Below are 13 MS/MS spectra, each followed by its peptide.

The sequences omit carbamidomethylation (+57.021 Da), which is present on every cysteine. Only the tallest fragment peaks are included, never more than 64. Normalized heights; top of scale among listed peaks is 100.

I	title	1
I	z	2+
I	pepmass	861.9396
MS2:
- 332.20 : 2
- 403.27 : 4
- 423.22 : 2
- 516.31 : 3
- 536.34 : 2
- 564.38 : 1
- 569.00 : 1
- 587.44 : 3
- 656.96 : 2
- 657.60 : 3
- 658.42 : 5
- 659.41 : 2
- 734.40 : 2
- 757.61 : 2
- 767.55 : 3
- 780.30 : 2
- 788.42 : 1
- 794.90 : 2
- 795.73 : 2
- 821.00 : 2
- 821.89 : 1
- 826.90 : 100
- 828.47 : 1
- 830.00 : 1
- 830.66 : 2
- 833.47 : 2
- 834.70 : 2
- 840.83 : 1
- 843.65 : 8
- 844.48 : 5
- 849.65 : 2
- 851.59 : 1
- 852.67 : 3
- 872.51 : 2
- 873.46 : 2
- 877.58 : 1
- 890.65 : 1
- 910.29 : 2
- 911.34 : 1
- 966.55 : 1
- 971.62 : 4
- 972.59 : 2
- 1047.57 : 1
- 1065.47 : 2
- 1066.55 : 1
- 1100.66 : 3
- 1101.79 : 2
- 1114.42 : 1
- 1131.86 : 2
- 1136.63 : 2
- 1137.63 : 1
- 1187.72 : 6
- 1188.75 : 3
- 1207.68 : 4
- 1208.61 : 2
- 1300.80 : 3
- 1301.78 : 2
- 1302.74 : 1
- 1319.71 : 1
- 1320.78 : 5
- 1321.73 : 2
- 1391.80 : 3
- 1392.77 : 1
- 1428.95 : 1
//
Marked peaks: 403.27 is y4; 516.31 is y5; 587.44 is y6; 658.42 is y7; 872.51 is y9; 971.62 is y10; 1100.66 is y11; 1187.72 is y12; 1300.80 is y13; 423.22 is b3; 1065.47 is b9; 1136.63 is b10; 1207.68 is b11; 1320.78 is b12; 1391.80 is b13; 659.41 is y7 isotope; 972.59 is y10 isotope; 1066.55 is b9 isotope; 1101.79 is y11 isotope; 1137.63 is b10 isotope; 1188.75 is y12 isotope; 1208.61 is b11 isotope; 1301.78 is y13 isotope; 1321.73 is b12 isotope; 1392.77 is b13 isotope
ID: M[Oxidation]FQLSEVDVAALAGKQ (0.99)
Monoisotopic mass: 1721.8658 Da; Precursor error: -0.7 ppm; Cleavages seen: 10 of 15

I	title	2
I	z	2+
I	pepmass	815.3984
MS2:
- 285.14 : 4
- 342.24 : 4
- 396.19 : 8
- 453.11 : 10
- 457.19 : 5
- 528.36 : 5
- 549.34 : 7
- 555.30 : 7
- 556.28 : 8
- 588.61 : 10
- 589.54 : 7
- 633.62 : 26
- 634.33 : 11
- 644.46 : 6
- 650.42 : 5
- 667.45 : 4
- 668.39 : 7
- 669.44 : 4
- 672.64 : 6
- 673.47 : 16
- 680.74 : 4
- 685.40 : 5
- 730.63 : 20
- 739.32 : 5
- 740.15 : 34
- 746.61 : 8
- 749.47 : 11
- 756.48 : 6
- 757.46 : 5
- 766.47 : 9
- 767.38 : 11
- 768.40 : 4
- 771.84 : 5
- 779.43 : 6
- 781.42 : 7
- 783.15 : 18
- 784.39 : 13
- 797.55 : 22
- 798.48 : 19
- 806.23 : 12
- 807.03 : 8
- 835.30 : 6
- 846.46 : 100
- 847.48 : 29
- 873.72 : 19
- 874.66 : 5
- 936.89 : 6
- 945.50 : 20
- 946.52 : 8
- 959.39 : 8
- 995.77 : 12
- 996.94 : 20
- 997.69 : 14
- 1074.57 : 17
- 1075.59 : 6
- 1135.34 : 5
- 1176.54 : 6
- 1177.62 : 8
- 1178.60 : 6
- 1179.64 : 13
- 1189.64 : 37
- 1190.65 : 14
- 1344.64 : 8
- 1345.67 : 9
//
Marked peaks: 549.34 is y4; 749.47 is y6; 846.46 is y7; 945.50 is y8; 1074.57 is y9; 1189.64 is y10; 1345.67 is y12; 673.47 is y12²⁺; 730.63 is y13²⁺; 285.14 is b3; 342.24 is b4; 556.28 is b6; 685.40 is b7; 667.45 is b7-H2O; 668.39 is b7-NH3; 766.47 is b8-H2O; 767.38 is b8-NH3; 528.36 is a6; 756.48 is a8; 768.40 is b8-NH3 isotope; 847.48 is y7 isotope; 946.52 is y8 isotope; 1075.59 is y9 isotope; 1190.65 is y10 isotope
ID: GLNGVDEVPAEMKDR (0.99)
Monoisotopic mass: 1628.7828 Da; Precursor error: -0.4 ppm; Cleavages seen: 9 of 14

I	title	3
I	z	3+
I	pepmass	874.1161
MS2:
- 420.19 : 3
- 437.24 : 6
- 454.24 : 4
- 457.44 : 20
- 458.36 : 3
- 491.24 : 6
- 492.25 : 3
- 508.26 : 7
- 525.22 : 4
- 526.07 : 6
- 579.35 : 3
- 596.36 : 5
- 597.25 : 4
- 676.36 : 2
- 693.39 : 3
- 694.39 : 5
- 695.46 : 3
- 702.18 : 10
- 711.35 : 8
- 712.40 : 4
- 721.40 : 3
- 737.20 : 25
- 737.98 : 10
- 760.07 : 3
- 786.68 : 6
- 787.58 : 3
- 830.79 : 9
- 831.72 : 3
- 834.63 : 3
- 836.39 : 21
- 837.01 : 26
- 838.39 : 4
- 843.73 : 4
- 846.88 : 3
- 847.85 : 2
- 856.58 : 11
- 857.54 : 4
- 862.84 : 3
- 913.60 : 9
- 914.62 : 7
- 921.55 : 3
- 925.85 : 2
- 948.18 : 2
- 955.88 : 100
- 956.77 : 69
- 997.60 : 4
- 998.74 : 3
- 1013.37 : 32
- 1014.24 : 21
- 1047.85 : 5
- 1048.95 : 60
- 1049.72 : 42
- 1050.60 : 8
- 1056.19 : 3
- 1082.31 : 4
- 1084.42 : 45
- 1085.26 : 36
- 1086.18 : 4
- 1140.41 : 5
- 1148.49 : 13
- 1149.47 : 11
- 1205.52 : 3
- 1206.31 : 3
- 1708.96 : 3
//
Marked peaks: 913.60 is y8; 457.44 is y8²⁺; 737.20 is y13²⁺; 786.68 is y14²⁺; 955.88 is y17²⁺; 1013.37 is y18²⁺; 1048.95 is y19²⁺; 1084.42 is y20²⁺; 1205.52 is y22²⁺; 836.39 is y23³⁺; 454.24 is b5; 525.22 is b6; 596.36 is b7; 711.35 is b8; 437.24 is b5-NH3; 508.26 is b6-NH3; 579.35 is b7-NH3; 693.39 is b8-H2O; 694.39 is b8-NH3; 1148.49 is b12 or y21²⁺; 695.46 is b8-NH3 isotope; 712.40 is b8 isotope
ID: GGPNQAADPQLVPLAYDPYAPPGRR (0.90)
Monoisotopic mass: 2619.3194 Da; Precursor error: +2.7 ppm; Cleavages seen: 9 of 24

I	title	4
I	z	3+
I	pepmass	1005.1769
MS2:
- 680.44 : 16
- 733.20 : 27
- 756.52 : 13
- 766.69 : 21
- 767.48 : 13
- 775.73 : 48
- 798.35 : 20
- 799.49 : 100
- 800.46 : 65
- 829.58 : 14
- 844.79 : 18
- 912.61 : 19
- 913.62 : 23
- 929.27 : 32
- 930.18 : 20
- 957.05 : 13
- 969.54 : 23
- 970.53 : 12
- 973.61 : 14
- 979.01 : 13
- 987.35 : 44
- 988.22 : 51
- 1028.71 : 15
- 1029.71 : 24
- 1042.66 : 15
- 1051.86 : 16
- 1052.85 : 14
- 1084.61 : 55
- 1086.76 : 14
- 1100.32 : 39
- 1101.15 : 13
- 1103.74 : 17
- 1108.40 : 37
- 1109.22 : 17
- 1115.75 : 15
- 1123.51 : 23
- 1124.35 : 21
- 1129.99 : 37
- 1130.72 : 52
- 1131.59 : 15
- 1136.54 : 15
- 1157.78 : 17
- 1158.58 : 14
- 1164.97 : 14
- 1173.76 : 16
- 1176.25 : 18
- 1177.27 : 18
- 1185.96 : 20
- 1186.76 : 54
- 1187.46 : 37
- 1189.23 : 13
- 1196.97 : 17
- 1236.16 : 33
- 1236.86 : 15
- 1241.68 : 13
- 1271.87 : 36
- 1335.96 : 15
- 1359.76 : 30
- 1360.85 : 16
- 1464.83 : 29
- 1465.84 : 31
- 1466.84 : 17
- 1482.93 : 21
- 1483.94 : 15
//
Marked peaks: 799.49 is y7; 912.61 is y8; 766.69 is y13²⁺; 929.27 is y16²⁺; 1028.71 is y18²⁺; 1129.99 is y20²⁺; 756.52 is b8; 1029.71 is b11; 1157.78 is b12; 1482.93 is b15; 987.35 is b19²⁺; 1051.86 is b20²⁺; 1108.40 is b21²⁺; 1241.68 is b24²⁺; 1236.86 is b13-H2O; 800.46 is y7 isotope; 1483.94 is b15 isotope
ID: TSGVQAVISDAKPDLPFDMELPAVDLER (0.90)
Monoisotopic mass: 3012.5114 Da; Precursor error: -0.8 ppm; Cleavages seen: 9 of 27

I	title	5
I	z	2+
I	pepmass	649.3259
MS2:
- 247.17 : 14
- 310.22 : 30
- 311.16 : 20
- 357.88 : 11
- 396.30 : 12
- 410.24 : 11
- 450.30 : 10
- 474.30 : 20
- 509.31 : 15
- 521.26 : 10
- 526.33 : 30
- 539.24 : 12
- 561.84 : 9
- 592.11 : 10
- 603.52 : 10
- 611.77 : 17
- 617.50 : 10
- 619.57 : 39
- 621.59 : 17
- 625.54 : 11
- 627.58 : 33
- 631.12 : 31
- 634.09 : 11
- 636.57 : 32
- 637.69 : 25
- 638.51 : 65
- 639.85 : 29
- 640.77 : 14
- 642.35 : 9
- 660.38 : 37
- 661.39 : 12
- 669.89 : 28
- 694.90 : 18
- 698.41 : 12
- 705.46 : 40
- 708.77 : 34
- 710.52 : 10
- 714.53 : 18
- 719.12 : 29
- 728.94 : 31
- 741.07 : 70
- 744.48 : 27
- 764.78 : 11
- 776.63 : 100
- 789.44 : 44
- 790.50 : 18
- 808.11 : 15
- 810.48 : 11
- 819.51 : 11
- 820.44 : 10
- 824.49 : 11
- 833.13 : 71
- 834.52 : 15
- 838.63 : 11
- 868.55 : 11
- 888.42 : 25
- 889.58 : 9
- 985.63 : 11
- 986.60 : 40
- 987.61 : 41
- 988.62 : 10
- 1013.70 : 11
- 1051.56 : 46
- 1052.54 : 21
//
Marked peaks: 474.30 is y4; 660.38 is y6; 789.44 is y7; 888.42 is y8; 1051.56 is y9; 526.33 is y9²⁺; 247.17 is b2; 410.24 is b3; 509.31 is b4; 638.51 is b5; 824.49 is b7; 642.35 is y6-H2O; 661.39 is y6 isotope; 790.50 is y7 isotope; 889.58 is y8 isotope; 1052.54 is y9 isotope
ID: VFYVEGEGIER (0.99)
Monoisotopic mass: 1296.6350 Da; Precursor error: +1.7 ppm; Cleavages seen: 5 of 10

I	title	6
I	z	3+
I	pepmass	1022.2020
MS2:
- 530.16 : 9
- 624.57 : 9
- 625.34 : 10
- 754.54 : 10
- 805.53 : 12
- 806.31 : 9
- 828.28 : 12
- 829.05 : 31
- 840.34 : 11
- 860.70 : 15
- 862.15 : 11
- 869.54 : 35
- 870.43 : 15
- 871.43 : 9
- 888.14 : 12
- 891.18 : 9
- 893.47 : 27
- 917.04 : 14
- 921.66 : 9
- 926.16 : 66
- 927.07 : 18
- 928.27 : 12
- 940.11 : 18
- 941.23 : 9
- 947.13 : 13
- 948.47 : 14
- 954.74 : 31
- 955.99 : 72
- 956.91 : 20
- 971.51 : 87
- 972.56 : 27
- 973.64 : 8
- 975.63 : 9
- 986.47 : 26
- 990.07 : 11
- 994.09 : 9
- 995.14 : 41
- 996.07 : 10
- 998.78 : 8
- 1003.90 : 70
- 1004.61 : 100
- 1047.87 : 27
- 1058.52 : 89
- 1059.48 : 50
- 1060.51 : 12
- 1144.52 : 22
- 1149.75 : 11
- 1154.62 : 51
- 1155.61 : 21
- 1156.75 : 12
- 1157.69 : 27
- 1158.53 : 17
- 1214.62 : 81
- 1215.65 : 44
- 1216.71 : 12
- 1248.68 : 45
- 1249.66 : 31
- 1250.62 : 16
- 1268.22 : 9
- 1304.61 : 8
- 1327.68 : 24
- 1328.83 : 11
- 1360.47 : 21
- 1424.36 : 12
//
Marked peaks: 971.51 is y10; 1058.52 is y11; 1157.69 is y12; 1214.62 is y13; 1327.68 is y14; 955.99 is y21²⁺; 1154.62 is b10; 869.54 is b17²⁺; 926.16 is b18²⁺; 954.74 is b19²⁺; 1003.90 is b20²⁺; 1047.87 is b21²⁺; 1268.22 is b26²⁺; 1360.47 is b28²⁺; 1424.36 is b29²⁺; 917.04 is b18-H2O²⁺; 995.14 is b20-H2O²⁺; 947.13 is y29³⁺ or y21-H2O²⁺; 972.56 is y10 isotope; 1059.48 is y11 isotope; 1155.61 is b10 isotope; 1158.53 is y12 isotope; 1215.65 is y13 isotope; 1328.83 is y14 isotope
ID: LLHESVYALQPAGADTAIGVSPSDAAALQAK (0.90)
Monoisotopic mass: 3063.5877 Da; Precursor error: -1.1 ppm; Cleavages seen: 9 of 30

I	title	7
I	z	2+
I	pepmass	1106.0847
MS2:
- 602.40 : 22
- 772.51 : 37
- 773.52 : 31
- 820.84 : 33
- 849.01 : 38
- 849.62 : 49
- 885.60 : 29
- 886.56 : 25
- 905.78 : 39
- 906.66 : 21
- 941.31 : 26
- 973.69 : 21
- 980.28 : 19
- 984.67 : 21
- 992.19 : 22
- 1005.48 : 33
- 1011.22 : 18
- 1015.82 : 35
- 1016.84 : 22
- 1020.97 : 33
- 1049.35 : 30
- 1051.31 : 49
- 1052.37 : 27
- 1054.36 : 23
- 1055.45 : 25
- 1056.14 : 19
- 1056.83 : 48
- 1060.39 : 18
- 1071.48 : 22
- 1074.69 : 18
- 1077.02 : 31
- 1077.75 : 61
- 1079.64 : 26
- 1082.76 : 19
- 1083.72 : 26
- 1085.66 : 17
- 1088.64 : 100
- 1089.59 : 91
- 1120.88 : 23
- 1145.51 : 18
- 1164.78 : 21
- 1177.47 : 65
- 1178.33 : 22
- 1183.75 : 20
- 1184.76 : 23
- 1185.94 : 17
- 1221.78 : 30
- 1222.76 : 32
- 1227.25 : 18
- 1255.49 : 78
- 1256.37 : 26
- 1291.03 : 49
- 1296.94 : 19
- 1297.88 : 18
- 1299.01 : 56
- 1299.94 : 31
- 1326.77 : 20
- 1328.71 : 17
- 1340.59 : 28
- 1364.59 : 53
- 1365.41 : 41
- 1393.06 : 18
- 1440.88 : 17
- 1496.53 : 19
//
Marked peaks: 602.40 is y6; 772.51 is y8; 885.60 is y9; 984.67 is y10; 1055.45 is y11; 1183.75 is y12; 1296.94 is y13; 1326.77 is b14; 1297.88 is y13 isotope
ID: LADDTAGGDVLQAVLGLAGAVER (0.90)
Monoisotopic mass: 2210.1543 Da; Precursor error: +0.3 ppm; Cleavages seen: 7 of 22

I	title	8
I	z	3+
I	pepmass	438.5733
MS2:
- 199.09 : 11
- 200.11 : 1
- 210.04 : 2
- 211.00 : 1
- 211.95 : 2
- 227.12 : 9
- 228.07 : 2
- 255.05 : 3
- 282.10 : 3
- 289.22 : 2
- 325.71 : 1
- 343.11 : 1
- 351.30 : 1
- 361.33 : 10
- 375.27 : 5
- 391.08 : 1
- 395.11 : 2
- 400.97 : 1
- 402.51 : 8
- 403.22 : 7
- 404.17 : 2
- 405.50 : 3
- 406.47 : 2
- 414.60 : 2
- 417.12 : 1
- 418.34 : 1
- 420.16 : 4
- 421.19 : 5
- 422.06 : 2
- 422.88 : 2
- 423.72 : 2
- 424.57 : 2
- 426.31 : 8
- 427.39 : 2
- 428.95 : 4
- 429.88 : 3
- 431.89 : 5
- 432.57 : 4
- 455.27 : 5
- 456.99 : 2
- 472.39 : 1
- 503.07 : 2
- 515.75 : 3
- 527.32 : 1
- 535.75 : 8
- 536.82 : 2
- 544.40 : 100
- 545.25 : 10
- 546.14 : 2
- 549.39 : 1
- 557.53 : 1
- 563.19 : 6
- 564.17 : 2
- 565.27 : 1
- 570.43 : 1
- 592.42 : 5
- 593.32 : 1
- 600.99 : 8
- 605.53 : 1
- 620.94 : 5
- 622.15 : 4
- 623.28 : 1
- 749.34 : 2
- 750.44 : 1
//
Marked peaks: 515.75 is y11²⁺; 544.40 is y12²⁺; 600.99 is y13²⁺; 227.12 is b2; 455.27 is b6; 199.09 is a2
ID: LLGGGGGTPAEKEK (0.90)
Monoisotopic mass: 1312.6987 Da; Precursor error: -0.5 ppm; Cleavages seen: 4 of 13

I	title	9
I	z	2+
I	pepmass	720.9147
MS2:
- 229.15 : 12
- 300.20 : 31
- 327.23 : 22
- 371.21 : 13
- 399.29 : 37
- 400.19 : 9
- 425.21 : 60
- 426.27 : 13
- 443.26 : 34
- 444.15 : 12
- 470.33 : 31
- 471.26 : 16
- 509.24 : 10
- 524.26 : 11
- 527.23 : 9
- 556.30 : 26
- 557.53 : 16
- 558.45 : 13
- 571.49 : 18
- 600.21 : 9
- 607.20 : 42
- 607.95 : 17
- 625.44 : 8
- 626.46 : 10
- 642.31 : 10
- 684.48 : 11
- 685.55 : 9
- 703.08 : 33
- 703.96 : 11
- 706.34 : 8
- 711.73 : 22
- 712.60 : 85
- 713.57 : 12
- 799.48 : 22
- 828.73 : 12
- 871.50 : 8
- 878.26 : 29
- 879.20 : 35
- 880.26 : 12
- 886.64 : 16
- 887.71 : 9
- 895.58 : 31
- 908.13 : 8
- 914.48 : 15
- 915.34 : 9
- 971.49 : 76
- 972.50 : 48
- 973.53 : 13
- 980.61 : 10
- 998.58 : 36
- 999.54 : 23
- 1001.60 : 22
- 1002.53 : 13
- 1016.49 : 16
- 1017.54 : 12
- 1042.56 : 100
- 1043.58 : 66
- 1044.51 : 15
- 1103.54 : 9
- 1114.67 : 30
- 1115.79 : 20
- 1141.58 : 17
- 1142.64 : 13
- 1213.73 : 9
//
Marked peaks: 443.26 is y4; 556.30 is y5; 684.48 is y6; 886.64 is y8; 1001.60 is y9; 1114.67 is y10; 1213.73 is y11; 327.23 is b3; 998.58 is b9; 425.21 is y4-H2O; 980.61 is b9-H2O; 444.15 is y4 isotope; 887.71 is y8 isotope; 999.54 is b9 isotope; 1002.53 is y9 isotope; 1115.79 is y10 isotope
ID: NLVIDTTKLPNGR (0.99)
Monoisotopic mass: 1439.8096 Da; Precursor error: +3.6 ppm; Cleavages seen: 7 of 12

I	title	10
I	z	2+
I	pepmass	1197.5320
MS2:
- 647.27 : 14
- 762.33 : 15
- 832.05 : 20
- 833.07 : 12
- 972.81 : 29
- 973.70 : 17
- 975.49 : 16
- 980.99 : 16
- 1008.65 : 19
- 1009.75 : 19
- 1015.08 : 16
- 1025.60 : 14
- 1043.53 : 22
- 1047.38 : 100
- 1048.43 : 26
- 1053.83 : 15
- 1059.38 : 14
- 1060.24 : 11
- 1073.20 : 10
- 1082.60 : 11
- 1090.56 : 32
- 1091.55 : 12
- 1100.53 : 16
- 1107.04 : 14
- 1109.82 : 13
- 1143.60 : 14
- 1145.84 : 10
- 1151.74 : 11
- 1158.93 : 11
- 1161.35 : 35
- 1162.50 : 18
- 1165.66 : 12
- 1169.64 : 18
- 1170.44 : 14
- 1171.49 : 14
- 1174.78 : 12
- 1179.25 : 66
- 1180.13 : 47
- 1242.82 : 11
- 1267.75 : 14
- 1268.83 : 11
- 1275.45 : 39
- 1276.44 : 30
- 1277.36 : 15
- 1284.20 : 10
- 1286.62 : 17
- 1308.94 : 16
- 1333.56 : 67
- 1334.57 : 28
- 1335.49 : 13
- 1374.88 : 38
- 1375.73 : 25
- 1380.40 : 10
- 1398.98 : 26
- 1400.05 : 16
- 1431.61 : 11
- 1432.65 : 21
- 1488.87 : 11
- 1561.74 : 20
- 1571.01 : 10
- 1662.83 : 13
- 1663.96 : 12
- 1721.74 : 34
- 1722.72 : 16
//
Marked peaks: 647.27 is y6; 762.33 is y7; 975.49 is y9; 1090.56 is y10; 1333.56 is y12; 1432.65 is y13; 1561.74 is y14; 1721.74 is y15; 1043.53 is b10-H2O; 1100.53 is b11-H2O; 1286.62 is b12-H2O; 1091.55 is y10 isotope; 1334.57 is y12 isotope; 1722.72 is y15 isotope
ID: GGTWGTICEVGWDNVDAGIACR (0.90)
Monoisotopic mass: 2393.0529 Da; Precursor error: -1.4 ppm; Cleavages seen: 8 of 21

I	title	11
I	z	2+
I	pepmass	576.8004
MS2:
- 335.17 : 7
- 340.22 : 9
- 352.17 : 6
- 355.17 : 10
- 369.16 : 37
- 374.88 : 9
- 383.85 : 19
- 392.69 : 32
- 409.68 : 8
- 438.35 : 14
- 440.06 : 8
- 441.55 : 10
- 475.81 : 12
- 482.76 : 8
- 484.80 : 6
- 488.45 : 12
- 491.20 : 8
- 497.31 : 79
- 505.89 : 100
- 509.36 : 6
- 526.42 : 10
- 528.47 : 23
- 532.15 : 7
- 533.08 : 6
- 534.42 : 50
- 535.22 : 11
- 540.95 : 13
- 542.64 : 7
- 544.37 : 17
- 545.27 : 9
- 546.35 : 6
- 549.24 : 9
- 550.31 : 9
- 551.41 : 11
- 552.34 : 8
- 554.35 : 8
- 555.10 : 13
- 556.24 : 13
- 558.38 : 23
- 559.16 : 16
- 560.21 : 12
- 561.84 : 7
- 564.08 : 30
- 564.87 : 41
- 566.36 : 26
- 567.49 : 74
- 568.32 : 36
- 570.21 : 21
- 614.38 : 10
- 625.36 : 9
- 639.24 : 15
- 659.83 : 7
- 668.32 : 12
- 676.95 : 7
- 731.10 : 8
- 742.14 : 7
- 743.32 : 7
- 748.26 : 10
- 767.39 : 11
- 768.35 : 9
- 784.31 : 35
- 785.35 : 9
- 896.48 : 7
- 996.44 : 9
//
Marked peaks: 505.89 is y8²⁺; 497.31 is b5; 352.17 is y3-NH3; 639.24 is y5-NH3; 896.48 is y7-NH3; 369.16 is y3 or b4; 392.69 is y6²⁺ or b7²⁺; 767.39 is y6-NH3 or b7-NH3; 784.31 is y6 or b7; 567.49 is parent-H2O²⁺
ID: AAPEQMRPPR (0.98)
Monoisotopic mass: 1151.5870 Da; Precursor error: -0.6 ppm; Cleavages seen: 2 of 9

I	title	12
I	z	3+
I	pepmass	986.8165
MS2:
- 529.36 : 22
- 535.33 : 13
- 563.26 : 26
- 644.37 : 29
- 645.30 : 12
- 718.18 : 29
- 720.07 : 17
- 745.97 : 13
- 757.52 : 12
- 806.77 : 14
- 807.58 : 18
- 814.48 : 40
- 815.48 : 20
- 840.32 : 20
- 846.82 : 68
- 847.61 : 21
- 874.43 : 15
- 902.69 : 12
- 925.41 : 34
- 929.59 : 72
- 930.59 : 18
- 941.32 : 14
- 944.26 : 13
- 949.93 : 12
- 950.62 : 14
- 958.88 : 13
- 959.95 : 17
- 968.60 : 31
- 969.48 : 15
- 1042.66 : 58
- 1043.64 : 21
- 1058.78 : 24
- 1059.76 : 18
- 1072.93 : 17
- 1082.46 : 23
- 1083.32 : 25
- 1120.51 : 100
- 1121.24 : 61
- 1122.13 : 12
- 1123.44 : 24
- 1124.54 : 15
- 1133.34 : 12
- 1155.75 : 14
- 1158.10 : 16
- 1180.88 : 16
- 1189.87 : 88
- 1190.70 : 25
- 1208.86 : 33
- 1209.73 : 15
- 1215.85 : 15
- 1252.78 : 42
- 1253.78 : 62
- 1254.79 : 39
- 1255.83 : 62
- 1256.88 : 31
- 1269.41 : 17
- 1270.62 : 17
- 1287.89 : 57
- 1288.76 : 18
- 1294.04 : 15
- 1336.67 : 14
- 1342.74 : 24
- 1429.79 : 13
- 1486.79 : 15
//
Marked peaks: 529.36 is y5; 644.37 is y6; 757.52 is y7; 814.48 is y8; 929.59 is y9; 1042.66 is y10; 1155.75 is y11; 1270.62 is y12; 1189.87 is y23²⁺; 1287.89 is y25²⁺; 807.58 is b8; 902.69 is b18²⁺; 958.88 is b19²⁺; 1072.93 is b21²⁺; 1158.10 is b23²⁺; 1215.85 is b24²⁺; 563.26 is b6-H2O; 1342.74 is b13-H2O; 645.30 is y6 isotope; 815.48 is y8 isotope; 930.59 is y9 isotope; 1043.64 is y10 isotope
ID: EPSAPVPESHVTESGPSDIIDGIDSPAVR (0.90)
Monoisotopic mass: 2957.4254 Da; Precursor error: +0.8 ppm; Cleavages seen: 11 of 28

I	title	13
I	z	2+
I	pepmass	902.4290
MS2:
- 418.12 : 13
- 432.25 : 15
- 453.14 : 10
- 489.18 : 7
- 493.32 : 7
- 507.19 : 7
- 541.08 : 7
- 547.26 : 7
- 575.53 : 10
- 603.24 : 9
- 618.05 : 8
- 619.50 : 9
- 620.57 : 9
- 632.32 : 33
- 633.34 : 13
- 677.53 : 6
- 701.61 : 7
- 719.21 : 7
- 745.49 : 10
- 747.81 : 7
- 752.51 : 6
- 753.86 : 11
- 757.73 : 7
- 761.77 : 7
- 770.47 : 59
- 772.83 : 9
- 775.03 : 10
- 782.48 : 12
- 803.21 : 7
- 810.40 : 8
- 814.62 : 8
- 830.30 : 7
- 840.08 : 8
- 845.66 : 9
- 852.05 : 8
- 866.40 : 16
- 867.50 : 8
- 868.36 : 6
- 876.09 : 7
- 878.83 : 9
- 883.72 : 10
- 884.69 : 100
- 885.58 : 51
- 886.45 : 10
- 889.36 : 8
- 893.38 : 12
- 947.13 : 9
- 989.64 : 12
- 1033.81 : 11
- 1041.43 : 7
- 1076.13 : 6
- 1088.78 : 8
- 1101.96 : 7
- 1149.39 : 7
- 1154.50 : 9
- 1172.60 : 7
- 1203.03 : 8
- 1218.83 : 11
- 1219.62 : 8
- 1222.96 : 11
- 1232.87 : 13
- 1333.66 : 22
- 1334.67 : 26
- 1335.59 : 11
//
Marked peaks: 432.25 is y4; 632.32 is y6; 745.49 is y7; 989.64 is y9; 1218.83 is y11; 1333.66 is y12; 1172.60 is b10; 453.14 is b4-H2O; 1041.43 is b9-H2O; 1154.50 is b10-H2O; 893.38 is parent-H2O²⁺; 633.34 is y6 isotope
ID: ELEVDDNDELSLDLGK (0.90)
Monoisotopic mass: 1802.8422 Da; Precursor error: +0.7 ppm; Cleavages seen: 6 of 15

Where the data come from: Biological source: Chlamydomonas reinhardtii. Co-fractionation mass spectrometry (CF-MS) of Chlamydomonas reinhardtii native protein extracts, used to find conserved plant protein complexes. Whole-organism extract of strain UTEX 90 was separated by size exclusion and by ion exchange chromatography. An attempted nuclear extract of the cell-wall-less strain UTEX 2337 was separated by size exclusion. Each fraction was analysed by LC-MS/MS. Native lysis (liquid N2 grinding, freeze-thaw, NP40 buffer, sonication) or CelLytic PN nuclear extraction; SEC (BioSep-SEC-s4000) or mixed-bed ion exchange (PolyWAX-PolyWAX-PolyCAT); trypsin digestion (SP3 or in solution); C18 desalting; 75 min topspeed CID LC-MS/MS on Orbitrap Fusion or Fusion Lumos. Enzyme used for proteolysis: trypsin. Fragment m/z values are accurate only to about 0.5.